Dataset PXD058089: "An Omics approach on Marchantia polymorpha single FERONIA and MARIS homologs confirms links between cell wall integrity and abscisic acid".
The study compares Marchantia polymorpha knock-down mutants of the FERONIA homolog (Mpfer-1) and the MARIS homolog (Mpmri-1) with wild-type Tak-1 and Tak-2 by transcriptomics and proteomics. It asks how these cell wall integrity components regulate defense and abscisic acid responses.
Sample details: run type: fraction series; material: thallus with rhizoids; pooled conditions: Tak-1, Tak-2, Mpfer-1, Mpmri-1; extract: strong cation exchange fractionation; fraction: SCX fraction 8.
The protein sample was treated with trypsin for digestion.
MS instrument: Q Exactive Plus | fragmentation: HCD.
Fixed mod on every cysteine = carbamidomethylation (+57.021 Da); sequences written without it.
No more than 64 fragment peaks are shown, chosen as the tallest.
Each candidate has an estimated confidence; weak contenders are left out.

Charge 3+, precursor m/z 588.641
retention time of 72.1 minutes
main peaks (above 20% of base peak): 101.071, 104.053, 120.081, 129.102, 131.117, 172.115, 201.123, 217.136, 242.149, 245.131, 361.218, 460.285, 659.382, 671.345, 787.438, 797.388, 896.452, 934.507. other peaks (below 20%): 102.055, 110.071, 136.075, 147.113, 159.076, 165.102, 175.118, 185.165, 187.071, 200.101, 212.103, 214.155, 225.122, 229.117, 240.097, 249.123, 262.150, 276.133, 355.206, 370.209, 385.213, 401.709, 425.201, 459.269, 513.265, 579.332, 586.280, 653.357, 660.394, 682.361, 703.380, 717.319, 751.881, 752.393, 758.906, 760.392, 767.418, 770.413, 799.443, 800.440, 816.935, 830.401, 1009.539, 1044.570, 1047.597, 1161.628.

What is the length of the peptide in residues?
15 residues.

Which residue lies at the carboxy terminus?
Arginine [R].

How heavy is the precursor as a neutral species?
Take the m/z, subtract 1.00728, multiply what remains by 3, and you get 1762.901 Da.

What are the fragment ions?
101.071 Q immonium, 104.053 M immonium, 120.081 F immonium, 175.118 y1, 200.101 internal-QA, 201.123 internal-ID-28, 217.136 a2, 229.117 internal-ID, 245.131 b2, 262.150 y2, 276.133 internal-FQ, 361.218 y3, 385.213 y7-18(2+), 460.285 y4, 659.382 y6, 717.319 b6, 751.881 b13(2+), 760.392 y13(2+), 770.413 y7-17, 787.438 y7, 816.935 y14(2+), 830.401 b7, 934.507 y8, 1047.597 y9, 1161.628 y10

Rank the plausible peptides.
MIDDKNIFQAQVVSR
How sure: confident, 99%
Likely also present: IQQLEAALVDAQQHAK, 3+, precursor 588.32. Ions: 147.113 y1, 242.149 b2, 355.206 y3, 370.209 b3, 682.361 y6, 797.388 y7, 896.452 y8, 1009.539 y9